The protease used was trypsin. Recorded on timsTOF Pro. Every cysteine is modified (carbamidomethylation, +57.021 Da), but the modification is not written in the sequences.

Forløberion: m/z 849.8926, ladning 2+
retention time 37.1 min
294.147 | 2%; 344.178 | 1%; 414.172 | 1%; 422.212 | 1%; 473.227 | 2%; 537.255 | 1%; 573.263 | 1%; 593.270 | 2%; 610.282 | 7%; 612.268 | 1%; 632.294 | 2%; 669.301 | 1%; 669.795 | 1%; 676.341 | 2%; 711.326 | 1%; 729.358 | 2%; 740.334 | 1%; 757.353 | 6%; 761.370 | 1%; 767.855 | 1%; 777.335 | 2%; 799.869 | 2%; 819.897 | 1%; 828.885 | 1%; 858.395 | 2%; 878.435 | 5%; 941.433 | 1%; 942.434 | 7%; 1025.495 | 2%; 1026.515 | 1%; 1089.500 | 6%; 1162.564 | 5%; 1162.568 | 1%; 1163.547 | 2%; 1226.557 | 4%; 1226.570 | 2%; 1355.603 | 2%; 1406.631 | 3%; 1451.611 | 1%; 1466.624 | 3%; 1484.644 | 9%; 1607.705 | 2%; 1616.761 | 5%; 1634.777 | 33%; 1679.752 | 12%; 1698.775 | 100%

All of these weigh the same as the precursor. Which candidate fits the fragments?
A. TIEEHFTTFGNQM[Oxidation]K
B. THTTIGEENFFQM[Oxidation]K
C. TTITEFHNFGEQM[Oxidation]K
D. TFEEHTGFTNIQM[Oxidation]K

Answer: A

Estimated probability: 99%
Peak annotations: 294.147 (y2), 422.212 (y3), 593.270 (y5), 740.334 (y6), 942.434 (y8), 1089.500 (y9), 1226.557 (y10), 1355.603 (y11), 1484.644 (y12), 344.178 (b3), 473.227 (b4), 610.282 (b5), 757.353 (b6), 858.395 (b7), 1163.547 (b10), 676.341 (y6-CH4SO), 878.435 (y8-CH4SO), 1162.564 (y10-CH4SO), 669.301 (y11-H2O++), 669.795 (y11-NH3++), 1466.624 (y12-H2O), 941.433 (b8-H2O), 573.263 (b10-H2O++), 729.358 (a6), 1698.775 (parent)